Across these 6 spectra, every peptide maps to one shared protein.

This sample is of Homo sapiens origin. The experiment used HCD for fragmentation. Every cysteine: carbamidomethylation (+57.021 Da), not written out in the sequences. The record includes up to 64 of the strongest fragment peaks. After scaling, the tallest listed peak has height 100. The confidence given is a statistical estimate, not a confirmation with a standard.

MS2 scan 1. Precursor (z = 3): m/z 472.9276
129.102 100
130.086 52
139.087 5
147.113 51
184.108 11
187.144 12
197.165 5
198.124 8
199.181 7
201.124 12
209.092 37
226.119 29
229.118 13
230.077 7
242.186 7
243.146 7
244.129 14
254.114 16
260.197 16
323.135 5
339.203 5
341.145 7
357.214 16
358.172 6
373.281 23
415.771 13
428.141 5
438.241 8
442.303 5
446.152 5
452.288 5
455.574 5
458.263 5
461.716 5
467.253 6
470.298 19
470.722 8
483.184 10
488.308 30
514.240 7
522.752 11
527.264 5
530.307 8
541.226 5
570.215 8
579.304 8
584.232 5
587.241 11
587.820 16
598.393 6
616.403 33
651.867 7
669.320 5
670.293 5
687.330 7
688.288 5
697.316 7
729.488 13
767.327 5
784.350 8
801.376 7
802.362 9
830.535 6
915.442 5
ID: NKDNDTLKDLLK (prob. 0.99)
Peak annotations: 147.113 y1, 260.197 y2, 373.281 y3, 187.144 y3 2+, 488.308 y4, 616.403 y5, 729.488 y6, 830.535 y7, 415.771 y7 2+, 530.307 y9 2+, 587.820 y10 2+, 651.867 y11 2+, 243.146 b2, 358.172 b3, 587.241 b5, 688.288 b6, 801.376 b7, 522.752 b9 2+, 129.102 y1-H2O, 130.086 y1-NH3, 242.186 y2-H2O, 470.298 y4-H2O, 598.393 y5-H2O, 226.119 b2-NH3, 341.145 b3-NH3, 570.215 b5-NH3, 784.350 b7-NH3, 514.240 b9-NH3 2+, 467.253 prec-NH3 3+, 201.124 int DL-CO, 229.118 int DL, 230.077 int DN, 244.129 int KD, 357.214 int LKD, 446.152 int DNDT, 458.263 int DTLK

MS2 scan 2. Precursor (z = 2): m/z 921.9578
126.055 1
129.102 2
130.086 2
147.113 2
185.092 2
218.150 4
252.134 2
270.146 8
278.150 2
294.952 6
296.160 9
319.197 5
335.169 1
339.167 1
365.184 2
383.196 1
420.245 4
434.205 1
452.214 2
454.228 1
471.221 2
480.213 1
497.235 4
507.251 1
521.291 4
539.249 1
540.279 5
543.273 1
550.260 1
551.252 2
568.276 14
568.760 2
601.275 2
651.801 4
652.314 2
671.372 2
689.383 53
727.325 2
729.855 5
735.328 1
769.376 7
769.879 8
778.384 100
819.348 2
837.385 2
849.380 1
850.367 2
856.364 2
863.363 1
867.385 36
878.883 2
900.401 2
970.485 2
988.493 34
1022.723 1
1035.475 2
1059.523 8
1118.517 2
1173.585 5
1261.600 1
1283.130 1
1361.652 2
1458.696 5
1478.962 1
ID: SSLPPTSNAPSDPATTTAK (prob. 0.99)
Peak annotations: 147.113 y1, 218.150 y2, 319.197 y3, 420.245 y4, 521.291 y5, 689.383 y7, 988.493 y10, 1059.523 y11, 1173.585 y12, 1361.652 y14, 1458.696 y15, 729.855 y15 2+, 778.384 y16 2+, 129.102 y1-H2O, 130.086 y1-NH3, 671.372 y7-H2O, 970.485 y10-H2O, 769.376 y16-H2O 2+, 270.146 b3-H2O, 185.092 int PS, 278.150 int PPT-H2O, 296.160 int PPT, 471.221 int PTSNA, 497.235 int PPTSN, 543.273 int PATTTA, 568.276 int PPTSNA, 769.879 y16-H2O 2+ isotope

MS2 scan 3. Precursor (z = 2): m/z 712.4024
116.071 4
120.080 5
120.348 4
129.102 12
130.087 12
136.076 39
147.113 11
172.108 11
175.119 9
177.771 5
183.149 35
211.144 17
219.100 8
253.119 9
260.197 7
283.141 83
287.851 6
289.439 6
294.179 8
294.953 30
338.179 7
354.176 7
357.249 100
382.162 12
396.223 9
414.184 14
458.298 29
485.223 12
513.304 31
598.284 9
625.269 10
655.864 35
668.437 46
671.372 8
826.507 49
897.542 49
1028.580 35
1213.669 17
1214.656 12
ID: LPGQMAGTPITPLK (prob. 0.99)
Peak annotations: 147.113 y1, 260.197 y2, 357.249 y3, 458.298 y4, 668.437 y6, 826.507 y8, 897.542 y9, 1028.580 y10, 1213.669 y12, 655.864 y13 2+, 211.144 b2, 396.223 b4, 129.102 y1-H2O, 130.087 y1-NH3, 183.149 a2, 283.141 int PGQ, 414.184 int PGQM

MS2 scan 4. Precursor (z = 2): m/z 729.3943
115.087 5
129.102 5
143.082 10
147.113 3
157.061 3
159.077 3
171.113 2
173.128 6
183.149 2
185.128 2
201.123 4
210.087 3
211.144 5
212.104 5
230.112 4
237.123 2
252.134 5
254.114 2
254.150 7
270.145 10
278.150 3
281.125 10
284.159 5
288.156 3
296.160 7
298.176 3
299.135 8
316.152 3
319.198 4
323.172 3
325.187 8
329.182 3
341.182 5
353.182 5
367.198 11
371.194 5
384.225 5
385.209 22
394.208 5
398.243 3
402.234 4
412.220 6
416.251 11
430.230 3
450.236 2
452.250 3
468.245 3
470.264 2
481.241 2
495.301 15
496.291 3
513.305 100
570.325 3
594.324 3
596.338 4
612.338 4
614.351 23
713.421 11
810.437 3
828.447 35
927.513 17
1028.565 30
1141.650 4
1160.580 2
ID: AASSLTVDVTPPTAK (prob. 0.99)
Peak annotations: 147.113 y1, 319.198 y3, 416.251 y4, 513.305 y5, 614.351 y6, 713.421 y7, 828.447 y8, 927.513 y9, 1028.565 y10, 1141.650 y11, 143.082 b2, 230.112 b3, 430.230 b5, 129.102 y1-H2O, 201.123 y2-NH3, 398.243 y4-H2O, 596.338 y6-H2O, 810.437 y8-H2O, 212.104 b3-H2O, 299.135 b4-H2O, 412.220 b5-H2O, 612.338 b7-H2O, 115.087 a2, 402.234 a5, 159.077 int AS, 252.134 int PTA-H2O, 270.145 int PTA, 278.150 int TPP-H2O, 288.156 int SSL, 296.160 int TPP, 298.176 int VTP, 316.152 int TVD, 367.198 int PPTA

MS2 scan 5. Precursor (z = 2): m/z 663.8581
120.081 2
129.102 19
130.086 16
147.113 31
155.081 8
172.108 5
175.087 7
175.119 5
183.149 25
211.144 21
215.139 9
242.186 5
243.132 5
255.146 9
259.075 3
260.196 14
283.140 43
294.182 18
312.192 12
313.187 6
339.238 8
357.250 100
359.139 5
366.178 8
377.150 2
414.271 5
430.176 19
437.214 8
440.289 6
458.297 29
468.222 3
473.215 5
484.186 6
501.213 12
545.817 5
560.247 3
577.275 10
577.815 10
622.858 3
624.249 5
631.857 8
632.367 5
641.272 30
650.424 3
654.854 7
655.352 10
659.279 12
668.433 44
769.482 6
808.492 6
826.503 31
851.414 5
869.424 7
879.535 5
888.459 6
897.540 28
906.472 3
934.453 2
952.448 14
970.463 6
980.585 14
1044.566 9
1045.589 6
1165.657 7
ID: PGQM[Oxidation]AGTPITPLK (prob. 0.99)
Peak annotations: 147.113 y1, 260.196 y2, 357.250 y3, 458.297 y4, 668.433 y6, 769.482 y7, 826.503 y8, 897.540 y9, 1044.566 y10, 155.081 b2, 283.140 b3, 430.176 b4, 501.213 b5, 659.279 b7, 869.424 b9, 970.463 b10, 129.102 y1-H2O, 130.086 y1-NH3, 242.186 y2-H2O, 339.238 y3-H2O, 440.289 y4-H2O, 650.424 y6-H2O, 808.492 y8-H2O, 879.535 y9-H2O, 577.815 y11-H2O 2+, 1165.657 y12-CH4SO, 366.178 b4-CH4SO, 437.214 b5-CH4SO, 484.186 b5-NH3, 641.272 b7-H2O, 851.414 b9-H2O, 906.472 b10-CH4SO, 952.448 b10-H2O, 255.146 a3, 473.215 a5, 631.857 prec-CH4SO 2+, 654.854 prec-H2O 2+, 183.149 int PI-CO, 211.144 int PI, 215.139 int IT, 294.182 int TPI-H2O, 312.192 int TPI, 377.150 int M[Oxidation]AGT, 655.352 prec-H2O 2+ isotope

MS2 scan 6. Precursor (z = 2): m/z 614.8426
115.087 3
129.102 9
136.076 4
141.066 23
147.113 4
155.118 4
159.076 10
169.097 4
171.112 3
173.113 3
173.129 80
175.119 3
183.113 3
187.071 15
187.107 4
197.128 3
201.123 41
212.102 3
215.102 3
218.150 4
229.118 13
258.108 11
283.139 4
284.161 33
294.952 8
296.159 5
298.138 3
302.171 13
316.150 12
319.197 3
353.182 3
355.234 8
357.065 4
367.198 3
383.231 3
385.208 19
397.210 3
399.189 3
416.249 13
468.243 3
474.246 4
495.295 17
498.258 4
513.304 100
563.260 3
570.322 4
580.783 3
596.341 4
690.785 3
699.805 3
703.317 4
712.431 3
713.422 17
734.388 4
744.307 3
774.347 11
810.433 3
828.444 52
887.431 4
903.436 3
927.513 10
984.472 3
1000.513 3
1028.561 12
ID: SLTVDVTPPTAK (prob. 0.99)
Peak annotations: 147.113 y1, 218.150 y2, 319.197 y3, 416.249 y4, 513.304 y5, 713.422 y7, 828.444 y8, 927.513 y9, 1028.561 y10, 201.123 b2, 302.171 b3, 129.102 y1-H2O, 495.295 y5-H2O, 596.341 y6-H2O, 810.433 y8-H2O, 183.113 b2-H2O, 284.161 b3-H2O, 383.231 b4-H2O, 498.258 b5-H2O, 173.129 a2, 187.107 int VD-CO, 215.102 int VD, 296.159 int TPP, 298.138 int TVD-H2O, 316.150 int TVD, 367.198 int PPTA, 397.210 int TPPT

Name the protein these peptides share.
Golgi reassembly-stacking protein 2 (GORASP2, Q9H8Y8).

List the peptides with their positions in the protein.
NKDNDTLKDLLK (49-60), LPGQMAGTPITPLK (215-228), PGQMAGTPITPLK (216-228), SSLPPTSNAPSDPATTTAK (385-403), AASSLTVDVTPPTAK (406-420), SLTVDVTPPTAK (409-420).

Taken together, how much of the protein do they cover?
The protein has 452 residues and they cover 60 of them (13%).